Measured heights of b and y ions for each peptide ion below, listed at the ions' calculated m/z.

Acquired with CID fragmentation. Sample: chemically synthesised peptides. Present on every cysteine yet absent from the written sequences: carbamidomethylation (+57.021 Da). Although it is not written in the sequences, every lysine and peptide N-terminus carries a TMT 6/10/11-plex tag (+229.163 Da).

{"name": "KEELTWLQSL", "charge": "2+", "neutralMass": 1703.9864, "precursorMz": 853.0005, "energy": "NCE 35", "data": [[347.193, 1, "y3"], [530.326, 13, "b5(2+)"], [587.428, 3, "b1"], [623.366, 34, "b6(2+)"], [646.356, 1, "y5"], [679.908, 53, "b7(2+)"], [716.471, 4, "b2"], [743.937, 100, "b8(2+)"], [787.453, 22, "b9(2+)"], [845.513, 4, "b3"], [958.597, 6, "b4"], [1059.645, 9, "b5"], [1245.724, 6, "b6"], [1358.808, 12, "b7"]]}

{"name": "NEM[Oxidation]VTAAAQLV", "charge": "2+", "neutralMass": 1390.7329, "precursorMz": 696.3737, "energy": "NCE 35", "data": [[359.229, 50, "y3"], [572.340, 50, "y6"], [673.388, 75, "y7"], [719.360, 50, "b4"], [820.407, 50, "b5"], [891.444, 75, "b6"], [962.481, 75, "b7"], [1033.519, 100, "b8"], [1161.577, 25, "b9"]]}

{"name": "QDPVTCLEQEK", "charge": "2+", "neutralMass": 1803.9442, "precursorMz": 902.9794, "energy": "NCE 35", "data": [[358.229, 13, "b1"], [376.276, 13, "y1"], [473.256, 100, "b2"], [505.318, 6, "y2"], [570.308, 2, "b3"], [633.377, 14, "y3"], [669.377, 8, "b4"], [762.419, 7, "y4"], [770.425, 3, "b5"], [875.504, 5, "y5"], [930.455, 2, "b6"], [1035.534, 6, "y6"], [1043.539, 4, "b7"], [1136.582, 12, "y7"], [1172.582, 9, "b8"], [1235.650, 1, "y8"], [1300.641, 4, "b9"], [1332.703, 99, "y9"], [1429.683, 9, "b10"], [1447.730, 12, "y10"]]}

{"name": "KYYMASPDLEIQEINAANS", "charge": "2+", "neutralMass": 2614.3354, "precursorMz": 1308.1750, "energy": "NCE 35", "data": [[587.428, 7, "b1"], [750.491, 7, "b2"], [764.418, 9, "b9(2+)"], [828.939, 27, "b10(2+)"], [846.395, 2, "y8"], [885.481, 26, "b11(2+)"], [913.555, 12, "b3"], [949.510, 21, "b12(2+)"], [959.479, 1, "y9"], [1014.032, 100, "b13(2+)"], [1044.595, 16, "b4"], [1070.574, 51, "b14(2+)"], [1088.522, 2, "y10"], [1115.632, 30, "b5"], [1127.595, 66, "b15(2+)"], [1163.114, 45, "b16(2+)"], [1198.632, 24, "b17(2+)"], [1201.606, 6, "y11"], [1202.664, 50, "b6"], [1255.654, 18, "b18(2+)"], [1413.686, 6, "y13"], [1414.744, 39, "b8"], [1500.718, 2, "y14"], [1527.828, 13, "b9"], [1656.871, 23, "b10"], [1769.955, 23, "b11"], [1898.013, 9, "b12"]]}

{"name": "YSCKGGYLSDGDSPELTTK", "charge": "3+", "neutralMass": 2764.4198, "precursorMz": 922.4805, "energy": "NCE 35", "data": [[376.276, 10, "y1"], [393.234, 3, "b1"], [459.279, 2, "y6(2+)"], [477.323, 9, "y2"], [480.266, 1, "b2"], [499.281, 2, "b4(2+)"], [502.795, 1, "y7(2+)"], [527.791, 2, "b5(2+)"], [556.302, 6, "b6(2+)"], [560.308, 1, "y8(2+)"], [578.371, 17, "y3"], [637.834, 13, "b7(2+)"], [640.296, 1, "b3"], [691.455, 16, "y4"], [694.376, 16, "b8(2+)"], [737.892, 10, "b9(2+)"], [746.391, 4, "y12(2+)"], [795.405, 89, "b10(2+)"], [820.498, 5, "y5"], [823.916, 9, "b11(2+)"], [856.433, 1, "y14(2+)"], [881.430, 100, "b12(2+)"], [884.944, 2, "y15(2+)"], [917.551, 3, "y6"], [973.472, 2, "b14(2+)"], [997.554, 1, "b4"], [1004.583, 52, "y7"], [1037.993, 15, "b15(2+)"], [1063.573, 2, "y16(2+)"], [1094.535, 11, "b16(2+)"], [1111.597, 1, "b6"], [1119.609, 2, "y8"], [1143.588, 2, "y17(2+)"], [1176.631, 38, "y9"], [1187.104, 9, "y18(2+)"], [1195.583, 5, "b18(2+)"], [1274.660, 5, "b7"], [1291.658, 4, "y10"], [1378.690, 5, "y11"], [1387.744, 2, "b8"], [1474.776, 2, "b9"], [1491.774, 3, "y12"], [1589.803, 4, "b10"], [1761.852, 4, "b12"], [1848.884, 1, "b13"]]}

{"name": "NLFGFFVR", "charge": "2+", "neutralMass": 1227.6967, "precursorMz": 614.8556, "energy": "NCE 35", "data": [[175.119, 12, "y1"], [274.187, 4, "y2"], [344.213, 66, "b1"], [386.711, 2, "y6(2+)"], [421.256, 9, "y3"], [457.297, 57, "b2"], [568.324, 7, "y4"], [604.366, 33, "b3"], [625.346, 32, "y5"], [661.387, 42, "b4"], [772.414, 66, "y6"], [808.456, 96, "b5"], [885.498, 47, "y7"], [955.524, 100, "b6"], [1054.592, 74, "b7"]]}